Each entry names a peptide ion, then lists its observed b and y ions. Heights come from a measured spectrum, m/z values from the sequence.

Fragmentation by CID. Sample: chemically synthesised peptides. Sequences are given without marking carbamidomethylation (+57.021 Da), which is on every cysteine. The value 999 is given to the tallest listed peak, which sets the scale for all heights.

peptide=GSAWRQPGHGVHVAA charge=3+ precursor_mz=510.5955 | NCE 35
• 161.092 → 39 y2
• 216.098 → 2 b3
• 260.160 → 19 y3
• 277.158 → 1 y6++
• 343.672 → 6 b6++
• 345.688 → 18 y7++
• 374.198 → 6 y8++
• 392.198 → 4 b7++
• 397.219 → 13 y4
• 402.177 → 6 b4
• 420.709 → 11 b8++
• 422.725 → 46 y9++
• 489.239 → 70 b9++
• 496.288 → 12 y5
• 517.749 → 4 b10++
• 553.309 → 36 y6
• 558.278 → 5 b5
• 564.805 → 41 y11++
• 567.284 → 13 b11++
• 635.813 → 999 b12++
• 657.844 → 53 y12++
• 685.347 → 382 b13++
• 686.337 → 105 b6
• 690.368 → 24 y7
• 693.363 → 55 y13++
• 720.866 → 27 b14++
• 747.390 → 5 y8
• 840.411 → 14 b8
• 844.442 → 12 y9
• 977.470 → 2 b9
• 1034.491 → 1 b10
• 1133.560 → 4 b11

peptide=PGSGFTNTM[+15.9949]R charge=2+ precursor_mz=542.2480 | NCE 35
• 155.081 → 38 b2
• 175.119 → 45 y1
• 242.114 → 157 b3
• 299.135 → 109 b4
• 319.650 → 8 y5++
• 322.154 → 70 y2
• 393.184 → 37 y6++
• 421.695 → 9 y7++
• 423.202 → 150 y3
• 446.203 → 349 b5
• 465.211 → 60 y8++
• 493.722 → 72 y9++
• 537.245 → 109 y4
• 547.251 → 9 b6
• 638.293 → 999 y5
• 661.294 → 44 b7
• 762.342 → 16 b8
• 785.361 → 292 y6
• 842.383 → 383 y7
• 909.377 → 46 b9
• 929.415 → 519 y8
• 986.436 → 484 y9

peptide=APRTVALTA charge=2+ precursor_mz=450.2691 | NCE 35
• 169.097 → 1 b2
• 191.103 → 187 y2
• 298.679 → 1 b6++
• 304.187 → 32 y3
• 325.198 → 11 b3
• 355.221 → 33 b7++
• 366.224 → 2 y7++
• 375.224 → 17 y4
• 405.745 → 999 b8++
• 414.751 → 9 y8++
• 426.246 → 7 b4
• 525.314 → 70 b5
• 575.340 → 3 y6
• 596.352 → 66 b6
• 709.436 → 488 b7
• 731.441 → 6 y7
• 810.483 → 12 b8

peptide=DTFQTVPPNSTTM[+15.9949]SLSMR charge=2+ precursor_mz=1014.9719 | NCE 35
• 364.150 → 6 b3
• 393.191 → 6 y3
• 492.209 → 10 b4
• 506.276 → 1 y4
• 515.239 → 1 y9++
• 572.260 → 3 y10++
• 593.257 → 20 b5
• 593.308 → 20 y5
• 620.787 → 1 y11++
• 669.313 → 41 y12++
• 692.325 → 120 b6
• 718.847 → 1 y13++
• 740.343 → 3 y6
• 769.371 → 3 y14++
• 789.378 → 3 b7
• 833.400 → 10 y15++
• 841.391 → 8 y7
• 886.430 → 8 b8
• 906.935 → 12 y16++
• 942.438 → 11 y8
• 957.458 → 8 y17++
• 1000.473 → 3 b9
• 1029.470 → 6 y9
• 1087.505 → 3 b10
• 1143.513 → 5 y10
• 1188.553 → 6 b11
• 1240.566 → 8 y11
• 1289.601 → 2 b12
• 1337.619 → 999 y12
• 1436.636 → 21 b13
• 1436.687 → 21 y13
• 1523.668 → 2 b14
• 1537.735 → 11 y14
• 1636.752 → 10 b15
• 1723.784 → 1 b16
• 1812.862 → 1 y16
• 1854.825 → 3 b17

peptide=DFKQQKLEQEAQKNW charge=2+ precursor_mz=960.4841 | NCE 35
• 319.140 → 32 y2
• 391.198 → 23 b3
• 447.235 → 121 y3
• 509.272 → 2 b8++
• 519.256 → 73 b4
• 573.283 → 1 y9++
• 573.301 → 1 b9++
• 575.294 → 50 y4
• 637.330 → 9 y10++
• 637.822 → 5 b10++
• 646.331 → 109 y5
• 647.315 → 66 b5
• 673.341 → 34 b11++
• 701.360 → 14 y11++
• 737.370 → 125 b12++
• 765.389 → 36 y12++
• 775.373 → 180 y6
• 775.410 → 180 b6
• 801.418 → 648 b13++
• 829.436 → 202 y13++
• 858.439 → 700 b14++
• 888.494 → 182 b7
• 902.971 → 999 y14++
• 903.432 → 416 y7
• 1017.536 → 228 b8
• 1032.474 → 191 y8
• 1145.559 → 308 y9
• 1145.595 → 308 b9
• 1273.654 → 143 y10
• 1274.638 → 268 b10
• 1345.675 → 181 b11
• 1401.712 → 59 y11
• 1473.733 → 231 b12
• 1529.771 → 65 y12
• 1601.828 → 67 b13
• 1657.866 → 1 y13

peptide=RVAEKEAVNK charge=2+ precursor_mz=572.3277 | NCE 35
• 256.177 → 4 b2
• 261.156 → 341 y2
• 327.214 → 9 b3
• 357.201 → 149 b6++
• 360.224 → 155 y3
• 392.719 → 138 b7++
• 409.224 → 3 y7++
• 431.261 → 148 y4
• 442.253 → 27 b8++
• 456.257 → 7 b4
• 499.275 → 23 b9++
• 560.304 → 21 y5
• 584.352 → 3 b5
• 688.399 → 8 y6
• 713.394 → 368 b6
• 784.431 → 724 b7
• 817.441 → 6 y7
• 883.500 → 999 b8
• 888.479 → 2 y8
• 987.547 → 1 y9
• 997.543 → 301 b9

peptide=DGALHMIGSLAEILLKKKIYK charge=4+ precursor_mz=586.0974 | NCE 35
• 173.056 → 47 b2
• 184.457 → 2 y4+++
• 212.134 → 4 y3++
• 227.155 → 18 y5+++
• 244.093 → 99 b3
• 247.622 → 14 b5++
• 269.853 → 11 y6+++
• 276.181 → 11 y4++
• 310.176 → 25 y2
• 313.142 → 12 b6++
• 340.229 → 25 y5++
• 345.243 → 11 y8+++
• 357.177 → 40 b4
• 369.684 → 36 b7++
• 382.937 → 29 y9+++
• 398.195 → 22 b8++
• 404.276 → 30 y6++
• 423.260 → 54 y3
• 425.951 → 17 y10+++
• 441.711 → 54 b9++
• 449.631 → 134 y11+++
• 460.818 → 40 y7++
• 487.325 → 177 y12+++
• 494.236 → 64 b5
• 498.253 → 49 b10++
• 516.336 → 121 y13+++
• 517.360 → 129 y8++
• 533.771 → 60 b11++
• 535.343 → 155 y14+++
• 551.355 → 79 y4
• 573.038 → 466 y15+++
• 573.902 → 251 y9++
• 598.292 → 34 b12++
• 616.718 → 31 y16+++
• 625.276 → 94 b6
• 638.424 → 510 y10++
• 640.376 → 46 b18+++
• 662.404 → 348 y17+++
• 673.942 → 746 y11++
• 679.450 → 47 y5
• 700.099 → 522 y18+++
• 730.484 → 135 y12++
• 732.426 → 75 b20+++
• 738.360 → 355 b7
• 742.785 → 345 y20+++
• 774.000 → 213 y13++
• 795.382 → 73 b8
• 802.511 → 999 y14++
• 807.545 → 33 y6
• 831.966 → 5 b16++
• 859.053 → 112 y15++
• 882.414 → 109 b9
• 896.013 → 9 b17++
• 920.629 → 16 y7
• 924.573 → 161 y16++
• 993.103 → 2 y17++
• 995.498 → 18 b10
• 1016.603 → 3 b19++
• 1033.713 → 3 y8
• 1049.645 → 1 y18++
• 1066.535 → 5 b11
• 1085.163 → 2 y19++
• 1146.797 → 2 y9
• 1195.578 → 3 b12
• 1421.746 → 2 b14

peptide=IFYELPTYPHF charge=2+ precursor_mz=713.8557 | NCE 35
• 261.160 → 61 b2
• 303.145 → 17 y2
• 332.658 → 1 y5++
• 381.184 → 3 y6++
• 400.198 → 85 y3
• 424.223 → 38 b3
• 437.727 → 9 y7++
• 502.248 → 2 y8++
• 553.266 → 237 b4
• 563.261 → 35 y4
• 583.779 → 69 y9++
• 631.316 → 18 b10++
• 657.314 → 20 y10++
• 664.309 → 27 y5
• 666.350 → 368 b5
• 761.362 → 999 y6
• 763.403 → 19 b6
• 864.450 → 23 b7
• 874.446 → 185 y7
• 1003.488 → 91 y8
• 1027.514 → 56 b8
• 1124.566 → 2 b9
• 1166.552 → 188 y9
• 1261.625 → 1 b10
• 1313.620 → 5 y10

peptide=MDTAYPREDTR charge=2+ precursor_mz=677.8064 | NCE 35
• 247.075 → 4 b2
• 276.167 → 645 y2
• 338.672 → 1 y5++
• 348.122 → 4 b3
• 387.199 → 4 y6++
• 391.194 → 9 y3
• 418.192 → 1 b7++
• 419.159 → 3 b4
• 468.730 → 5 y7++
• 504.249 → 6 y8++
• 520.236 → 5 y4
• 540.227 → 1 b9++
• 554.773 → 444 y9++
• 582.223 → 6 b5
• 590.751 → 1 b10++
• 612.286 → 5 y10++
• 773.390 → 15 y6
• 835.377 → 8 b7
• 936.453 → 4 y7
• 964.419 → 16 b8
• 1007.490 → 6 y8
• 1079.446 → 999 b9
• 1180.494 → 8 b10
• 1223.565 → 1 y10

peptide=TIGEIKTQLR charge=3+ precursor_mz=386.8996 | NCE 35
• 175.119 → 3 y1
• 208.634 → 1 y3++
• 215.139 → 141 b2
• 259.158 → 7 y4++
• 272.160 → 4 b3
• 288.203 → 1 y2
• 321.695 → 2 b6++
• 323.206 → 5 y5++
• 372.219 → 3 b7++
• 379.748 → 49 y6++
• 401.203 → 8 b4
• 416.262 → 1 y3
• 436.248 → 2 b8++
• 444.269 → 11 y7++
• 472.780 → 999 y8++
• 514.287 → 2 b5
• 517.309 → 4 y4
• 529.322 → 27 y9++
• 642.382 → 1 b6
• 645.404 → 1 y5
• 743.430 → 1 b7
• 871.488 → 1 b8

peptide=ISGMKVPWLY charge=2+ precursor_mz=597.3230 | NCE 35
• 182.081 → 62 y1
• 201.123 → 42 b2
• 258.145 → 10 b3
• 259.144 → 1 b5++
• 295.165 → 120 y2
• 357.204 → 2 b7++
• 389.185 → 30 b4
• 403.234 → 1 y6++
• 450.244 → 103 b8++
• 468.754 → 38 y7++
• 481.245 → 12 y3
• 506.786 → 999 b9++
• 517.280 → 57 b5
• 540.781 → 17 y9++
• 578.297 → 302 y4
• 616.349 → 344 b6
• 677.366 → 54 y5
• 713.401 → 21 b7
• 805.461 → 70 y6
• 899.481 → 352 b8
• 936.501 → 14 y7
• 993.523 → 197 y8
• 1012.565 → 267 b9
• 1080.555 → 61 y9